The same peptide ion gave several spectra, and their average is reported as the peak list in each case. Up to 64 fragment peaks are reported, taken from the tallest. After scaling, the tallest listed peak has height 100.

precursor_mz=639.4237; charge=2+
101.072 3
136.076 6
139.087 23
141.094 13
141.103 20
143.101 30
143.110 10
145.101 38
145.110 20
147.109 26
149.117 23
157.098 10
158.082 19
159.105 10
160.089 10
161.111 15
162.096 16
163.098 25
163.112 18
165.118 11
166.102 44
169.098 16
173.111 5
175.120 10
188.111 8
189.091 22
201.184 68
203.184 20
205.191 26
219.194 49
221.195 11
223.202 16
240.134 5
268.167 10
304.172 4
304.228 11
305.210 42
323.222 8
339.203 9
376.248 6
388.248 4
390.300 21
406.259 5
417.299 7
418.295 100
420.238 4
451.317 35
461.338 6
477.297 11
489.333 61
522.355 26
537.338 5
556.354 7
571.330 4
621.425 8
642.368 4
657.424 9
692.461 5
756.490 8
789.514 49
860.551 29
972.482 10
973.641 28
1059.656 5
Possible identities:
1. [+304.2054]-IAPAVAK[+304.2054] (confidence 99%)
Modified residues: an iTRAQ 8-plex tag on the N-terminus and an iTRAQ 8-plex tag on K7; Molecular formula: C45[13C]14H104N14[15N]2O14; Explained intensity: 36%; Bond coverage: 6 of 6; Protein's organism: Escherichia coli
Assigned peaks: 240.13 [APA internal], 268.17 [PAV internal], 305.21 [whole tag], 339.20 [APAV internal], 390.30 [a1], 418.30 [b1], 451.32 [y1], 461.34 [a2], 489.33 [b2], 522.36 [y2], 621.43 [y3], 657.42 [b4], 692.46 [y4], 756.49 [b5], 789.51 [y5], 860.55 [y6]

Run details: This sample is of Escherichia coli origin. Which fragmentation method? HCD.